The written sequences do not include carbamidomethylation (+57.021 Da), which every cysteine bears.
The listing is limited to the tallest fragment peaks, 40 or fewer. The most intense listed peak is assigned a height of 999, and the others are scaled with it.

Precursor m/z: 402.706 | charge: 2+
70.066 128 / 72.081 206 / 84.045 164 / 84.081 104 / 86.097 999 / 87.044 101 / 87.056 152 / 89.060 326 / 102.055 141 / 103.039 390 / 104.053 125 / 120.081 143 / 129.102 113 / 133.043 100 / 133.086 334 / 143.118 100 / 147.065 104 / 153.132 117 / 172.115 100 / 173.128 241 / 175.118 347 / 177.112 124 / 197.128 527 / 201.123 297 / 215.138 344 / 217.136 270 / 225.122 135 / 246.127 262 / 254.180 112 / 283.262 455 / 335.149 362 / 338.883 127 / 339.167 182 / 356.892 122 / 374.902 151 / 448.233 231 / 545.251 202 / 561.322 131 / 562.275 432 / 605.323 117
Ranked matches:
- ELNTAEK (0.90)
PTMs: none; Elemental formula: C33H57N9O14; Calculated monoisotopic mass: 803.4025 Da; Matched intensity: 35%
Peak assignments:
70.066 128 ? / 72.081 206 ? / 84.045 164 imm(E-H2O) / 84.081 104 imm(K-NH3) / 86.097 999 imm(L/I) / 87.044 101 ? / 87.056 152 imm(N) / 89.060 326 ? / 102.055 141 a(1) / 103.039 390 ? / 104.053 125 ? / 120.081 143 ? / 129.102 113 y(1)-H2O / 133.043 100 ? / 133.086 334 ? / 143.118 100 ? / 147.065 104 ? / 153.132 117 ? / 172.115 100 ? / 173.128 241 ? / 175.118 347 ? / 177.112 124 ? / 197.128 527 ? / 201.123 297 ? / 215.138 344 a(2) / 217.136 270 ? / 225.122 135 b(2)-H2O / 246.127 262 ? / 254.180 112 ? / 283.262 455 ? / 335.149 362 ? / 338.883 127 ? / 339.167 182 b(3)-H2O / 356.892 122 ? / 374.902 151 ? / 448.233 231 y(4) / 545.251 202 y(5)-NH3 / 561.322 131 ? / 562.275 432 y(5) / 605.323 117 ?

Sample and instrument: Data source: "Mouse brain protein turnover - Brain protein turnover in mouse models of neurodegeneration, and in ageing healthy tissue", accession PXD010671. Derived from Mus musculus. Recorded for this sample: medium: heavy lysine (13C6-lysine) diet. The digest was prepared with trypsin. Fragmentation: HCD; instrument: Q Exactive.